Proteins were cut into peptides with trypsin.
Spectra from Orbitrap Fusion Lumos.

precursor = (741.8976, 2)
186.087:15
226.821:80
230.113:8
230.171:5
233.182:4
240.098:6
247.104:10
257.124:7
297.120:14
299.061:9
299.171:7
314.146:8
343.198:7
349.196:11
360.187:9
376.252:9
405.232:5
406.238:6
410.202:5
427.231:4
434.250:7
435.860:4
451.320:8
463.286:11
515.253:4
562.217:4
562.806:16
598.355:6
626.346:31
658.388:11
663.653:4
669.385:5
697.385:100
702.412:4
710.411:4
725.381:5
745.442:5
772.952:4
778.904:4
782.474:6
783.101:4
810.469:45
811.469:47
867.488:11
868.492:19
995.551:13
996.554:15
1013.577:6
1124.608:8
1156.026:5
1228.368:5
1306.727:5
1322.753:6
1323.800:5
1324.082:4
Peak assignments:
247.104,y3
360.187,y4
376.252,b1
463.286,b2
626.346,b3
697.385,b4
810.469,b5
867.488,b6
995.551,b7
598.355,a3
669.385,a4
782.474,a5
299.171,int. IGQ
314.146,int. GQQ
427.231,int. IGQQ
811.469,b5 13C
996.554,b7 13C
Sequence: (tmtpro)-ASYAIGQQIGGN
How sure: confident
Mods: a TMTpro tag on the N-terminus
Molecular formula: C58[13C]7H104N16[15N]2O21
Mass error: +0.5 ppm
Matched intensity: 50%
Bonds covered: 9 of 11
Protein: Peptidyl-prolyl cis-trans isomerase (fkpA, Q6MK44)
Precursor neutral mass: 1481.781 Da
Order not shown by the fragments: G10-N12